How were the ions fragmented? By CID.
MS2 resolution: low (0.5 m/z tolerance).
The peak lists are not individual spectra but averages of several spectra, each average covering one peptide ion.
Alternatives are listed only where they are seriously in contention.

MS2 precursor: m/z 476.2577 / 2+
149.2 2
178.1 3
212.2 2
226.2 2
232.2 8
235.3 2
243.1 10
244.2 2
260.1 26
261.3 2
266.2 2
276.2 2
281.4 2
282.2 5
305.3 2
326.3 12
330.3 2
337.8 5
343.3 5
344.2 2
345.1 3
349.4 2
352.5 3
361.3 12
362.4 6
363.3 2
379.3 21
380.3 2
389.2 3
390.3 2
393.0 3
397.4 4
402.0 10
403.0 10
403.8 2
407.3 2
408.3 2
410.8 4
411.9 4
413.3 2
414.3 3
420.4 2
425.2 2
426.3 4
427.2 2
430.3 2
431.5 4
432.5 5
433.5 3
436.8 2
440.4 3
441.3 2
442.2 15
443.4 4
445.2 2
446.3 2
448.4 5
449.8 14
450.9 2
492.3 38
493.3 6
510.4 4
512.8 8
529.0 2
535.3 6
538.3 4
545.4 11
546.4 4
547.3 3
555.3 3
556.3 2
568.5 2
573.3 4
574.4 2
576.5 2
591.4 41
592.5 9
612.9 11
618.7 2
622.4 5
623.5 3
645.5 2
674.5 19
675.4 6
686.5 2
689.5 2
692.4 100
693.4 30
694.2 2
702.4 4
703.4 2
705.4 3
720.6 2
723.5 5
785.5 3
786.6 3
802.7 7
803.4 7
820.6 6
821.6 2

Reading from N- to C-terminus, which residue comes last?
R = arginine.

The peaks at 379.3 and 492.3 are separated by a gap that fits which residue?
The interval measures 113.0 and matches leucine or isoleucine (L/I), residue mass 113.1.

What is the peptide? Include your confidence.
MQTVIFGR
Assignment confidence: high

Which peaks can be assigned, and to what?
692.4 y6, 591.4 y5, 492.3 y4, 693.4 y6 isotope, 260.1 b2, 379.3 y3, 674.5 y6-18, 442.2 b4-18, 361.3 b3 or y3-18, 243.1 b2-17, 402.0 y7-18^2+, 592.5 y5 isotope, 493.3 y4 isotope, 820.6 y7, 443.4 b4-18 isotope, 702.4 b6-18, 573.3 b5, 555.3 b5-18, 380.3 y3 isotope, 821.6 y7 isotope

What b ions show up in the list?
b2 and b5.